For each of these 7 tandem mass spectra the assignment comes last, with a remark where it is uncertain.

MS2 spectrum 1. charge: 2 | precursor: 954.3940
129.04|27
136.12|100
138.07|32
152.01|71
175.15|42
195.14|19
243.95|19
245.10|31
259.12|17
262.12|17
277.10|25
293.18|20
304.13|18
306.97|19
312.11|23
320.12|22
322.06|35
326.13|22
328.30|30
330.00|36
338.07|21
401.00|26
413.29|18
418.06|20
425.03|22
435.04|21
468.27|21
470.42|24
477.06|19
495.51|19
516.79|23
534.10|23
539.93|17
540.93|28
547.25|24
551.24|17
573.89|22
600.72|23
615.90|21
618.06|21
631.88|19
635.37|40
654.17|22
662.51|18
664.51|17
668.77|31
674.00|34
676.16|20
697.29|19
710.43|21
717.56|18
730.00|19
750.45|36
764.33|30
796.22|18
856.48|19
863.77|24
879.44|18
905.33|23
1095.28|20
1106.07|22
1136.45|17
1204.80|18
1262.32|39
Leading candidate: AM(ox)GSGGAGS(ph)EQEDTVLFR (0.95)
Explained intensity: 18%; Bond coverage: 9 of 17; Protein match: Survival motor neuron protein (Smn1, P97801); Position in protein: 2-19
Assigned peaks: [(175.15, "y1"), (635.37, "y5"), (750.45, "y6"), (322.06, "y2"), (534.10, "y4"), (905.33, "p-H3PO4++"), (435.04, "y3"), (477.06, "b6"), (879.44, "y7"), (304.13, "y2-H2O"), (1136.45, "y9")]

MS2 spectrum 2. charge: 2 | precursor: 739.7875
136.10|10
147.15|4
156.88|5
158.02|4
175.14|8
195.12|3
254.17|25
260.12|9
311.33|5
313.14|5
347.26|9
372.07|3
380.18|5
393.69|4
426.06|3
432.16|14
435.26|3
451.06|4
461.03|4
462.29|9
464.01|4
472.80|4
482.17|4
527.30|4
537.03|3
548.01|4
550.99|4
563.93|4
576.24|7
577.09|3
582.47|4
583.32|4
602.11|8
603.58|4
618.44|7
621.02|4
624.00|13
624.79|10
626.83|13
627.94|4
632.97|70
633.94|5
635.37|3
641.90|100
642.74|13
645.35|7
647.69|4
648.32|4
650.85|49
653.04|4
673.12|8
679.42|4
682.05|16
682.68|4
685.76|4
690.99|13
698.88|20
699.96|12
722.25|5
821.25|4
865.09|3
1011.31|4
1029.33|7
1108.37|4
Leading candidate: no confident match

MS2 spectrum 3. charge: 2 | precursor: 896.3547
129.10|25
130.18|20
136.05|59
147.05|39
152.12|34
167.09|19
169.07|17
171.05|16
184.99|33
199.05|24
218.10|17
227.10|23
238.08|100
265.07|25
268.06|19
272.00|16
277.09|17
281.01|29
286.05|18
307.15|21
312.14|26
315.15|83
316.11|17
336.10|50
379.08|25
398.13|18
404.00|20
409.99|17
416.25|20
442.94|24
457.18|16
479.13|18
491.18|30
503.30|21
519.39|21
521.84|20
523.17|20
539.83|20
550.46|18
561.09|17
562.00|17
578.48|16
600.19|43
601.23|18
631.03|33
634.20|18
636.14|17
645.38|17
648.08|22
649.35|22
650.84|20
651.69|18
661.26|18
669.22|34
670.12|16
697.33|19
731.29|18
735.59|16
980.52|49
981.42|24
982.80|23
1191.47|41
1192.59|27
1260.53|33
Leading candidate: S(ph)PAPS(ph)NPTLS(ph)PSTPAK (0.95)
Explained intensity: 42%; Bond coverage: 10 of 15; Protein match: Myb-binding protein 1A (Mybbp1a, Q7TPV4); Position in protein: 1244-1259
Assigned peaks: [(238.08, "b3-H3PO4"), (315.15, "y3"), (336.10, "b3"), (980.52, "y10-H3PO4"), (600.19, "b5"), (1191.47, "b11-H3PO4"), (147.05, "y1"), (669.22, "y7-H3PO4"), (491.18, "y9++ or y10-H3PO4++"), (1192.59, "y11"), (265.07, "b2"), (129.10, "y1-H2O"), (981.42, "y9"), (503.30, "y5"), (416.25, "y4"), (539.83, "y10++"), (167.09, "b2-H3PO4"), (601.23, "b5 13C"), (218.10, "y2"), (670.12, "y7-H3PO4 13C")]

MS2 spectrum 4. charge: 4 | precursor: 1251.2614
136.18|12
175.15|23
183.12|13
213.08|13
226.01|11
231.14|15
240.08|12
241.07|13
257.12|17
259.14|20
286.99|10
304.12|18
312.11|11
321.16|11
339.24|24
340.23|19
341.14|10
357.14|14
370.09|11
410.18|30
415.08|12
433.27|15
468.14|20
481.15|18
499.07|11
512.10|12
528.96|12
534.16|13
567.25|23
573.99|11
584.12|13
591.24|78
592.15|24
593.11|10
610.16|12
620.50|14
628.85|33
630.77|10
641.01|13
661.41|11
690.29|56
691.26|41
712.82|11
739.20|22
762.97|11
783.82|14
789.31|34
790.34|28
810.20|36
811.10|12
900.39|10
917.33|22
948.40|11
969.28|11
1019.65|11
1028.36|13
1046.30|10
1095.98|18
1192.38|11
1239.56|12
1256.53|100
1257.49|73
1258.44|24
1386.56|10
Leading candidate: no confident match

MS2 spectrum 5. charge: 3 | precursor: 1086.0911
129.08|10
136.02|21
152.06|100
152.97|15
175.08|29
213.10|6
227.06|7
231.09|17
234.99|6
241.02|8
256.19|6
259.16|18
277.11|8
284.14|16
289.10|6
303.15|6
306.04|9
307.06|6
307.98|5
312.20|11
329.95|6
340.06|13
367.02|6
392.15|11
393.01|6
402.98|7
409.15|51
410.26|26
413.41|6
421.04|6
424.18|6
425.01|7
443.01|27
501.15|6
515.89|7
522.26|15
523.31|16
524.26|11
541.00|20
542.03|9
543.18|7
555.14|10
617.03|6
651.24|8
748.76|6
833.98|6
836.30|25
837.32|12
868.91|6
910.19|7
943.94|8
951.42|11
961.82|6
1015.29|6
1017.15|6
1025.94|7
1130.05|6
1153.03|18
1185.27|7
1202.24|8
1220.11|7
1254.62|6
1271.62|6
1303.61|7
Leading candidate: none found

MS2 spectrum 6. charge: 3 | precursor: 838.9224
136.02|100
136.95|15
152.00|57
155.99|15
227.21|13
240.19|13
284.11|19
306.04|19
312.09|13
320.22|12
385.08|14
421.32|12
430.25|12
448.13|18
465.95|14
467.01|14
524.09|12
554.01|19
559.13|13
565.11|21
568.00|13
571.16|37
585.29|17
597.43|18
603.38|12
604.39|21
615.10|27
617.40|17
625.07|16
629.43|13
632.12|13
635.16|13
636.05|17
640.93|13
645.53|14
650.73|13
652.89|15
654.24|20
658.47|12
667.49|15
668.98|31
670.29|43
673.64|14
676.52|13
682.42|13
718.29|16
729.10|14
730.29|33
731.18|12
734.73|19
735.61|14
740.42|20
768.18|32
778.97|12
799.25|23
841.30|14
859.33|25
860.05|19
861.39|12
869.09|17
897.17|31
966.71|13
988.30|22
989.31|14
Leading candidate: DDRS(ph)DVES(ph)S(ph)S(ph)EEEDETTHK (0.98)
Explained intensity: 35%; Bond coverage: 11 of 18; Protein match: Ceramide synthase 5 (Cers5, Q9D6K9); Position in protein: 347-365
Assigned peaks: [(670.29, "b6-H3PO4"), (571.16, "b5-H3PO4"), (730.29, "y6"), (768.18, "b6"), (897.17, "b7"), (668.98, "b5"), (615.10, "y5"), (859.33, "y7"), (799.25, "b7-H3PO4"), (988.30, "y8"), (554.01, "b4"), (284.11, "y2"), (989.31, "y8 13C"), (841.30, "y7-H2O"), (385.08, "y3"), (559.13, "y9++"), (650.73, "b10-H3PO4++"), (430.25, "y7++"), (731.18, "y6 13C")]

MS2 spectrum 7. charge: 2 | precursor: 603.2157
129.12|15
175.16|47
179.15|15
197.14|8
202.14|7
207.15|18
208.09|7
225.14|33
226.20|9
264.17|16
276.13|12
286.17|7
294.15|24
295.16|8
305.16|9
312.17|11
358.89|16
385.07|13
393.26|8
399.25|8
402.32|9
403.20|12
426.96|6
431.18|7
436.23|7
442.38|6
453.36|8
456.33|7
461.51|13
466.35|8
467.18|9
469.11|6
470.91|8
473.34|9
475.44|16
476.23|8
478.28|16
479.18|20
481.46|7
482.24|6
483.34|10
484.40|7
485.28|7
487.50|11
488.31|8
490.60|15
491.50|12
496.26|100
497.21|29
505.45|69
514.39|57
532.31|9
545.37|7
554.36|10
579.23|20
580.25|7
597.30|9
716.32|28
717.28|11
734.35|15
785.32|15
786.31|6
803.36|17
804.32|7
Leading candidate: S(ph)HS(ph)HTPSHR (0.50); or S(ph)HSHT(ph)PSHR (0.30); or SHS(ph)HT(ph)PSHR (0.15)
Protein match: Serine/arginine repetitive matrix protein 2 (Srrm2, Q8BTI8); Position in protein: 470-478
Assigned peaks for the leading candidate: [(496.26, "y4"), (175.16, "y1"), (497.21, "y4 13C"), (716.32, "y6-H2O"), (294.15, "y2-H2O"), (207.15, "b2-H3PO4"), (803.36, "y7-H3PO4"), (478.28, "y4-H2O"), (734.35, "y6"), (312.17, "y2"), (717.28, "y6-H2O 13C"), (554.36, "p-H3PO4++"), (597.30, "y5"), (305.16, "b2"), (399.25, "y3"), (470.91, "y8-H3PO4++"), (804.32, "y7-H3PO4 13C")]

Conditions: The sample under study is from Mus musculus. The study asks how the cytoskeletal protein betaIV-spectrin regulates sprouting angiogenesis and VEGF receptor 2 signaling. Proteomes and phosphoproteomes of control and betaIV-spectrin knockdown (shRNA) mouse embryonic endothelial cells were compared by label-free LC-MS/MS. Analysis was carried out on Orbitrap Fusion Lumos. MS2 resolution: low (0.5 m/z tolerance).